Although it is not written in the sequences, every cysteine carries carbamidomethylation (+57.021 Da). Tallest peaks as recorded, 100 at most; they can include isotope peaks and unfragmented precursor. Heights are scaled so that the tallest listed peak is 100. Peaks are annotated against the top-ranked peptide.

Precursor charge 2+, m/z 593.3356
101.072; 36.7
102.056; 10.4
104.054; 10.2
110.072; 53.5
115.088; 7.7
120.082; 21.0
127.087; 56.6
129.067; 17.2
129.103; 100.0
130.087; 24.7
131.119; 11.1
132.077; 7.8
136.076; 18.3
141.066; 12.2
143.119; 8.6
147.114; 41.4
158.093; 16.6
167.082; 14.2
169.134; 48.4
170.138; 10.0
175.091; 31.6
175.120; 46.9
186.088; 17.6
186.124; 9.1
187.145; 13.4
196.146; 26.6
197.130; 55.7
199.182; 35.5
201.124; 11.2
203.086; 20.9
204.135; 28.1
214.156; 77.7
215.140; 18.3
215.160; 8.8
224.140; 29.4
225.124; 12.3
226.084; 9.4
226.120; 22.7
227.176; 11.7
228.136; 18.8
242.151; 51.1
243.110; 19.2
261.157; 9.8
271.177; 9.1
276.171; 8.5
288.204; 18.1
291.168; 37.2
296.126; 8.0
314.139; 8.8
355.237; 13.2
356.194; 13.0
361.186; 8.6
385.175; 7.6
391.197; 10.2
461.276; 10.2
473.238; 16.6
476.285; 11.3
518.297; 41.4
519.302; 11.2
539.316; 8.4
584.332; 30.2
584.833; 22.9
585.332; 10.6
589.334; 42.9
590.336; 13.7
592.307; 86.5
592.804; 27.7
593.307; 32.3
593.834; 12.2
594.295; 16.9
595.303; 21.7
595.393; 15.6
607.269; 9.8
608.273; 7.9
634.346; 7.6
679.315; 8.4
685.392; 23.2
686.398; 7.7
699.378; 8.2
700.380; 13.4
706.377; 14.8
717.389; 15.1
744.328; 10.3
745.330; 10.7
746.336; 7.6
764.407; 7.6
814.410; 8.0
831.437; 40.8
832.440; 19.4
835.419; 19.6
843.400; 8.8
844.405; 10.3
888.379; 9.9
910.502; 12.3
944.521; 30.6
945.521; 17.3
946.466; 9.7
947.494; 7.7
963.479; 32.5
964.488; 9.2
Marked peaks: 147.114 y1, 204.135 y2, 291.168 y3, 461.276 y5, 518.297 y6, 589.334 y7, 717.389 y8, 831.437 y9, 944.521 y10, 242.151 b2, 355.237 b3, 129.103 y1-H2O, 130.087 y1-NH3, 186.124 y2-H2O, 699.378 y8-H2O, 814.410 y9-NH3, 224.140 b2-H2O, 225.124 b2-NH3, 764.407 b8-H2O, 101.072 a1, 214.156 a2, 584.332 precursor-H2O++, 186.088 internal AGG, 228.136 internal GGL, 356.194 internal INQ, 215.160 a2 iso1, 519.302 y6 iso1, 584.833 precursor-H2O++ iso1, 585.332 precursor-H2O++ iso2, 590.336 y7 iso1, 832.440 y9 iso1, 945.521 y10 iso1
Suggested sequence: QLINQAGGLSGK
Estimated confidence: high
PTMs: none; Monoisotopic mass: 1184.6513 Da; Matched intensity: 41%; Bond coverage: 9 of 11; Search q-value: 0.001; Protein match: Dihydroorotate dehydrogenase (quinone), mitochondrial (URA9, Q874I4); Precursor neutral mass: 1184.657 Da; Order not fixed by the main ion series: Q1-L2, G8-L9

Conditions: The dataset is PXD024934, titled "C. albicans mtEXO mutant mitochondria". Material from Candida albicans was analysed. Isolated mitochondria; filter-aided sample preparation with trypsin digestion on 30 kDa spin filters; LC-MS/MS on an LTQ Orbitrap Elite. Conditions of this sample: material: isolated mitochondria; extract: FASP trypsin digest. The protein sample was treated with trypsin for digestion. Instrument = LTQ Orbitrap Elite; fragmentation = HCD.